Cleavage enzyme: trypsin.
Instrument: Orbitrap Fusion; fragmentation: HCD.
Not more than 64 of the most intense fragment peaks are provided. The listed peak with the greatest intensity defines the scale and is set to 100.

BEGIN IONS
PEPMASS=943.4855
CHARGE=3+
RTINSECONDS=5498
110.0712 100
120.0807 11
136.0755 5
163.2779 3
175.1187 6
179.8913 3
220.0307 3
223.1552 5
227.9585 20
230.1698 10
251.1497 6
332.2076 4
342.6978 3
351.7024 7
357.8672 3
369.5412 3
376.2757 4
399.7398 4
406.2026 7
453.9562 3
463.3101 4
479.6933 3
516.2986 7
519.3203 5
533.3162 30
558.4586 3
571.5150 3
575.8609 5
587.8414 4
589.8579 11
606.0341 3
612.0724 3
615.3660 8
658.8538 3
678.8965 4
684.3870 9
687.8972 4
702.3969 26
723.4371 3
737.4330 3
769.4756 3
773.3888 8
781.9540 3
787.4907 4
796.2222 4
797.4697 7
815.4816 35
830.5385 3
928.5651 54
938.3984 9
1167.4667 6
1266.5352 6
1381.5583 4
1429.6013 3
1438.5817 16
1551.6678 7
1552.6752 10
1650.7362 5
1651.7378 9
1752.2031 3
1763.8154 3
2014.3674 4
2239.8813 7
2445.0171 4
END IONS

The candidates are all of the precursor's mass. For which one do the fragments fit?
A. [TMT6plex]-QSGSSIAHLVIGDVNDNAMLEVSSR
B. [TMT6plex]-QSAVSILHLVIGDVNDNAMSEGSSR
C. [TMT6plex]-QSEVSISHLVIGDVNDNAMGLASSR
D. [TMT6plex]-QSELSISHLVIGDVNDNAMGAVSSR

B, sequence [TMT6plex]-QSAVSILHLVIGDVNDNAMSEGSSR. The number of matched b and y ions is 1 for A, 18 for B, 1 for C and 1 for D.

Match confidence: secure, 99%
Marked peaks:
| m/z | ion |
|---|---|
| 175.1187 | y1 |
| 406.2026 | y4 |
| 938.3984 | y9 |
| 1167.4667 | y11 |
| 1266.5352 | y12 |
| 1381.5583 | y13 |
| 1438.5817 | y14 |
| 1551.6678 | y15 |
| 1650.7362 | y16 |
| 1763.8154 | y17 |
| 516.2986 | b3 |
| 615.3660 | b4 |
| 702.3969 | b5 |
| 815.4816 | b6 |
| 928.5651 | b7 |
| 533.3162 | b8^2 |
| 589.8579 | b9^2 |
| 781.9540 | b13^2 |
| 684.3870 | b5-H2O |
| 797.4697 | b6-H2O |
| 787.4907 | a6 |
| 223.1552 | internal LH-CO |
| 251.1497 | internal LH |
| 110.0712 | immonium H |
| 230.1698 | cleaved tag |
| 1552.6752 | y15 isotope |
| 1651.7378 | y16 isotope |